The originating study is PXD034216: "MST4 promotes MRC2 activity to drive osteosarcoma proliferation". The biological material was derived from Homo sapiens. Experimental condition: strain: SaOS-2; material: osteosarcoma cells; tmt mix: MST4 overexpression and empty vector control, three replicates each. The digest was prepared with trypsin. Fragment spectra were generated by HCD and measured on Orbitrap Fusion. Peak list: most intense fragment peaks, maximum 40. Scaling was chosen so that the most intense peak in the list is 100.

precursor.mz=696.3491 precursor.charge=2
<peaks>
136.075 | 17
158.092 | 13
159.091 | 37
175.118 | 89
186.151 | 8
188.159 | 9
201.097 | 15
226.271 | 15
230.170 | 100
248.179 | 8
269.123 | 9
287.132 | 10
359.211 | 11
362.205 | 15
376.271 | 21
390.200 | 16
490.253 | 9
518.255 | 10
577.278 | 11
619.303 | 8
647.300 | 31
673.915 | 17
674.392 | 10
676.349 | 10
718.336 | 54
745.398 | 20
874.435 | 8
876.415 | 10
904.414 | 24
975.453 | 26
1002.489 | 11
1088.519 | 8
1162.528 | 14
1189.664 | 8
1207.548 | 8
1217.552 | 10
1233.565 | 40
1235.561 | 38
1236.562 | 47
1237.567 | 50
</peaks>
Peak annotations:
ion	m/z
y1 +R	175.118
y6	745.398
y7 +E	874.435
y8 +Q	1002.489
b1 +[+229.1629]-C[+57.0215]	390.200
b2 +Q	518.255
b3 +E	647.300
b4 +A	718.336
b5 +W	904.414
b6 +A	975.453
b7 +L	1088.519
y1-NH3	158.092
y2-NH3	287.132
a1	362.205
a3	619.303
a5	876.415
immonium W	159.091
tag ion	230.170
Possible sequences:
1) [+229.1629]-C[+57.0215]QEAWALER - 99%
Matched intensity: 56%
Protein: Rho family-interacting cell polarization regulator 1 (RIPOR1, Q6ZS17)
Location: 925-933
Species: Homo sapiens
Order not shown by the fragments: none